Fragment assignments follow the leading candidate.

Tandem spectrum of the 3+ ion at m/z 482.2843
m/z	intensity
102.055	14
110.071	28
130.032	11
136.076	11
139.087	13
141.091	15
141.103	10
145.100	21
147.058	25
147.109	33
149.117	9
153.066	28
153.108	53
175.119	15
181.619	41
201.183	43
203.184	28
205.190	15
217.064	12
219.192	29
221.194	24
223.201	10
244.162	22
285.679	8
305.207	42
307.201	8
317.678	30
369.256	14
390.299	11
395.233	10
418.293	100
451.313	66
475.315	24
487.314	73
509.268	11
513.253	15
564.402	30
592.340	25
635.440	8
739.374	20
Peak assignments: 418.293 b1, 451.313 y1, 564.402 y2, 592.340 b2, 739.374 b3, 390.299 a1, 635.440 y3
Candidates:
1. [iTRAQ8plex]-LC[Propionamide]M[Oxidation]AALK[iTRAQ8plex] - 0.90
Calculated monoisotopic mass: 1443.8403 Da; Error: -6.4 ppm; Bonds covered: 6 of 6

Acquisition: Organism: Capra hircus. Experimental condition: strain: Anhui white goat; material: ovary; itraq mix: prepubertal and pubertal ovaries. Proteins were cut into peptides with trypsin. The instrument in this experiment was Q Exactive HF.